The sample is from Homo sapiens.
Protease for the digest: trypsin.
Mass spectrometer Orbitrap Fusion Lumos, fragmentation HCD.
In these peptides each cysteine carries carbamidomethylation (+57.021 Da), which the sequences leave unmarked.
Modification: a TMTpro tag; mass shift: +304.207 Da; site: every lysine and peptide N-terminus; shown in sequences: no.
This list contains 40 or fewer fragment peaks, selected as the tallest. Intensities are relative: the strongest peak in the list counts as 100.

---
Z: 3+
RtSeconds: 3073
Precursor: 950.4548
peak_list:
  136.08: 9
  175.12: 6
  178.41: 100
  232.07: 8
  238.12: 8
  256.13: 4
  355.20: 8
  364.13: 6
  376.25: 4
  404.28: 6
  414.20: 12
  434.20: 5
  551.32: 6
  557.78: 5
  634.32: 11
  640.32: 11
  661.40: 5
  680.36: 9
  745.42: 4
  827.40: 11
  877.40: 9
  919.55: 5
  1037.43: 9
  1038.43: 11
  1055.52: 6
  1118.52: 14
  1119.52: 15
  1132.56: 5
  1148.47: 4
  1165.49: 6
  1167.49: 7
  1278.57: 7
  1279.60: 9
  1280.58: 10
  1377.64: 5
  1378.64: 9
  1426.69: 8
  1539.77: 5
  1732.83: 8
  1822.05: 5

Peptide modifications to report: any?
The answer is yes: oxidation on M2 and oxidation on M4.

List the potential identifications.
{"VM(+15.99)EM(+15.99)YQPSAVVLQCGADSLSGDR": "firm, 99%"}

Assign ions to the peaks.
1119.52: b6+i; 1118.52: b6; 1038.43: y10+i; 827.40: b4; 634.32: y6; 680.36: b3; 877.40: y9; 1037.43: y10; 136.08: imm(Y); 238.12: internal PSA-18; 355.20: internal PSAV; 1278.57: y12; 551.32: b2; 404.28: b1; 1165.49: y11; 175.12: y1; 1377.64: y13; 434.20: y4; 256.13: internal PSA; 1148.47: y11-17